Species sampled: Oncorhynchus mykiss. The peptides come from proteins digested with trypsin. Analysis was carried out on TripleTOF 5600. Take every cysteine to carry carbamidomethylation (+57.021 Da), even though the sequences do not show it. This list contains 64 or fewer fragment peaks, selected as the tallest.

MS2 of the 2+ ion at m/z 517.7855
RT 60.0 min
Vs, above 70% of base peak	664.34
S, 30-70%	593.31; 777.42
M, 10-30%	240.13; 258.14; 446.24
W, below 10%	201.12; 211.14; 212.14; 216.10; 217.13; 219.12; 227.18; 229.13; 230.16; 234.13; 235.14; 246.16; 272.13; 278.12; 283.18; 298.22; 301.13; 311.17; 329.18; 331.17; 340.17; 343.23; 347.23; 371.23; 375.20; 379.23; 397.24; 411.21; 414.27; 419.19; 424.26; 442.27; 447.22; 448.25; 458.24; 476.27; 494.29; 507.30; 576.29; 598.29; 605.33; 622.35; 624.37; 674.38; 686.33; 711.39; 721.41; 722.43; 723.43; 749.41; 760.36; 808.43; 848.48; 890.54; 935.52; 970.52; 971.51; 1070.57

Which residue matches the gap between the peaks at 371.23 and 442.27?
Gap of 71.04 observed, consistent with residue mass 71.04 for alanine (A).

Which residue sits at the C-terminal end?
Arginine (R)

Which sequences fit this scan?
GSLLAFAEAR (very high)

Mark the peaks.
int(SL)	201.12
int(LL)	227.18
y2-NH3	229.13
b3-H2O	240.13
y2	246.16
b3	258.14
int(LLA)	298.22
b4	371.23
y3	375.20
int(AFAE)	419.19
b5-H2O	424.26
b5	442.27
y4	446.24
y5	593.31
y6	664.34
y7	777.42

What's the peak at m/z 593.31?
The peak at m/z 593.31 comes from y5, that is, the last 5 residues (FAEAR), charge 1+.

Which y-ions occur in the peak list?
y2, y3, y4, y5, y6 and y7.